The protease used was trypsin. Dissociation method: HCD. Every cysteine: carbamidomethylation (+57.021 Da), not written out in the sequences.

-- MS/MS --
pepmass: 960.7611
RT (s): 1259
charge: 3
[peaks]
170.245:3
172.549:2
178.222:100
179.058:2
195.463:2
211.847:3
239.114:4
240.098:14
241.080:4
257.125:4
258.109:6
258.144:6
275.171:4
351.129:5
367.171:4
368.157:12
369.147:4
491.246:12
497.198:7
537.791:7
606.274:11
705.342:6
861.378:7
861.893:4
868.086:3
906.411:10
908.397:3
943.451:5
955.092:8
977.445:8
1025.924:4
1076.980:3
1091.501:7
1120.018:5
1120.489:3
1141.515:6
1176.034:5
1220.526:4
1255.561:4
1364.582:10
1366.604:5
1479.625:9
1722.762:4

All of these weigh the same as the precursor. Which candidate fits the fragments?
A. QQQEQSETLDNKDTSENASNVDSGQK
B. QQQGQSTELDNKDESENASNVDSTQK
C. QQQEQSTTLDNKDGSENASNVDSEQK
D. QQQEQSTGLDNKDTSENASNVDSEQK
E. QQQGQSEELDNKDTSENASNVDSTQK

The answer is C.

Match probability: 99%
Peak labels: 275.171 = y2, 491.246 = y4, 606.274 = y5, 705.342 = y6, 906.411 = y8, 977.445 = y9, 1091.501 = y10, 1220.526 = y11, 1364.582 = y13, 1479.625 = y14, 861.378 = y16(2+), 1120.018 = y21(2+), 257.125 = b2, 258.144 = y2-NH3, 239.114 = b2-H2O, 240.098 = b2-NH3, 367.171 = b3-H2O, 368.157 = b3-NH3, 497.198 = b4-NH3, 1141.515 = b10-H2O, 1255.561 = b11-H2O, 955.092 = prec-NH3(3+), 258.109 = internal QE